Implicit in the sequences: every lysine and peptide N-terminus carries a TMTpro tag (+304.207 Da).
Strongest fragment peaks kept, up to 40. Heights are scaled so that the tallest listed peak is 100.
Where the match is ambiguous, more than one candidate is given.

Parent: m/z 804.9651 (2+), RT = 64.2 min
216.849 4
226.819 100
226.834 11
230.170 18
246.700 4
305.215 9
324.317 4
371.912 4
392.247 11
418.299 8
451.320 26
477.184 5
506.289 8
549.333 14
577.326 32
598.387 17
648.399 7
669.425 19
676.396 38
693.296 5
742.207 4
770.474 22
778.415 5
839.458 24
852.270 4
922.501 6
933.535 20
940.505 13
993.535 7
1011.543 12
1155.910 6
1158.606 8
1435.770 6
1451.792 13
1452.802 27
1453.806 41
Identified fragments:
- y1, 451.320
- y2, 598.387
- y3, 669.425
- y4, 770.474
- y5, 933.535
- b1, 392.247
- b2, 506.289
- b3, 577.326
- b4, 676.396
- b5, 839.458
- b6, 940.505
- b7, 1011.543
- b8, 1158.606
- b6-H2O, 922.501
- b7-H2O, 993.535
- a3, 549.333
- a4, 648.399
- cleaved tag, 305.215
Top hit: SNAVYTAFK - 99%
Modified residues: only the fixed ones
Mass error: -0.7 ppm
Bond coverage: 8 of 8
Measured neutral mass: 1607.916 Da

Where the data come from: Protease: trypsin. Recorded on Orbitrap Fusion Lumos.